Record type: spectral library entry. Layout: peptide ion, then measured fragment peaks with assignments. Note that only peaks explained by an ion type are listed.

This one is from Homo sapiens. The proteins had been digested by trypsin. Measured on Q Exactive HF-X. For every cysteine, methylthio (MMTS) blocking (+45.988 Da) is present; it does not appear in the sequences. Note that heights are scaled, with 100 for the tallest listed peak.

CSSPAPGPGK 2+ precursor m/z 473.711
<pre>
122.009 12 (a_1)
129.102 22 (y_1-18)
130.086 10 (y_1-17)
147.113 16 (y_1)
186.124 6 (y_2-18)
204.135 18 (y_2)
209.041 11 (a_2)
219.025 20 (b_2-18)
228.134 14 (y_5^2+)
283.177 7 (y_3-18)
301.187 30 (y_3)
306.057 8 (b_3-18)
309.157 6 (internal PGPG)
312.176 9 (y_7^2+)
358.209 20 (y_4)
455.261 100 (y_5)
623.351 16 (y_7)
710.382 6 (y_8)
</pre>
Confidence in the match: 99%